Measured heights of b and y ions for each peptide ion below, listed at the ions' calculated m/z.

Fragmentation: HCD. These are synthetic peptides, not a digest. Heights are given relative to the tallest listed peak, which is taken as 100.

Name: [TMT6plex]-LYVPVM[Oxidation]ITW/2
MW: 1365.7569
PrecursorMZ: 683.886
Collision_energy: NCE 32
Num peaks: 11
205.097 14 y(1)
306.145 24 y(2)
343.254 4 b(1)
506.318 18 b(2)
605.386 100 b(3)
702.439 3 b(4)
762.385 1 y(6)
801.507 58 b(5)
948.543 47 b(6)
1061.627 10 b(7)
1162.674 3 b(8)

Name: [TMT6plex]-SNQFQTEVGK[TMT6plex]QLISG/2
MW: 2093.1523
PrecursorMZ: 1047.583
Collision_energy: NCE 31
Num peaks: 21
317.202 10 b(1)
431.245 12 b(2)
559.304 21 b(3)
706.372 14 b(4)
789.438 31 b(10)(2+)
834.431 19 b(5)
853.467 68 b(11)(2+)
874.556 5 y(6)
910.009 92 b(12)(2+)
931.577 25 y(7)
935.478 11 b(6)
966.551 100 b(13)(2+)
1010.067 27 b(14)(2+)
1030.646 17 y(8)
1064.521 21 b(7)
1159.688 5 y(9)
1163.589 18 b(8)
1220.611 4 b(9)
1260.736 12 y(10)
1388.795 6 y(11)
1535.863 8 y(12)

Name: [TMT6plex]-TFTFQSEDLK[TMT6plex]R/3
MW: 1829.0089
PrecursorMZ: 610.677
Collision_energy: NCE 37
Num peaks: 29
175.119 47 y(1)
266.692 5 y(2)(2+)
323.234 100 y(3)(2+)
331.218 24 b(1)
380.748 30 y(4)(2+)
445.269 4 y(5)(2+)
478.286 21 b(2)
488.785 8 y(6)(2+)
532.377 2 y(2)
552.814 5 y(7)(2+)
579.334 54 b(3)
626.348 11 y(8)(2+)
645.461 13 y(3)
676.872 17 y(9)(2+)
726.402 31 b(4)
750.406 30 y(10)(2+)
760.488 5 y(4)
828.456 35 b(10)(2+)
854.461 17 b(5)
889.530 3 y(5)
941.493 8 b(6)
976.562 13 y(6)
1070.536 8 b(7)
1104.621 6 y(7)
1185.562 25 b(8)
1251.689 7 y(8)
1298.647 3 b(9)
1352.737 4 y(9)
1499.806 5 y(10)

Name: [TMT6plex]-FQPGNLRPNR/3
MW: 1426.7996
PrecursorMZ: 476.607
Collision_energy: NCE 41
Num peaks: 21
175.119 51 y(1)
193.611 4 y(3)(2+)
271.662 2 y(4)(2+)
289.162 6 y(2)
328.204 4 y(5)(2+)
377.239 60 b(1)
385.225 2 y(6)(2+)
386.215 79 y(3)
413.736 2 y(7)(2+)
462.262 27 y(8)(2+)
505.297 100 b(2)
521.803 4 b(7)(2+)
526.291 11 y(9)(2+)
542.316 1 y(4)
602.350 2 b(3)
627.351 7 b(9)(2+)
659.371 15 b(4)
773.414 16 b(5)
826.464 3 y(7)
886.498 3 b(6)
923.517 11 y(8)

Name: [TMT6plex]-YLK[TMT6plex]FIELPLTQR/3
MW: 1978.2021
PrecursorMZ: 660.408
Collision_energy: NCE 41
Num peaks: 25
175.119 43 y(1)
303.178 5 y(2)
393.234 30 b(1)
404.225 6 y(3)
432.291 24 b(3)(2+)
505.826 39 b(4)(2+)
506.318 30 b(2)
517.309 5 y(4)
562.368 29 b(5)(2+)
614.362 39 y(5)
626.889 100 b(6)(2+)
683.431 48 b(7)(2+)
727.446 27 y(6)
731.957 6 b(8)(2+)
737.453 11 y(10)(2+)
788.499 5 b(9)(2+)
793.995 12 y(11)(2+)
856.489 24 y(7)
863.576 3 b(3)
903.052 5 b(11)(2+)
969.573 17 y(8)
1116.641 19 y(9)
1123.728 2 b(5)
1252.771 8 b(6)
1365.855 3 b(7)

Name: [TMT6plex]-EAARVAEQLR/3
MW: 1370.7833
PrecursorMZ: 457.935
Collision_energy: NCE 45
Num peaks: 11
175.119 62 y(1)
288.203 16 y(2)
358.208 3 y(6)(2+)
359.213 93 b(1)
378.732 38 b(5)(2+)
416.262 37 y(3)
430.250 63 b(2)
471.778 68 y(8)(2+)
545.304 34 y(4)
616.341 100 y(5)
715.410 30 y(6)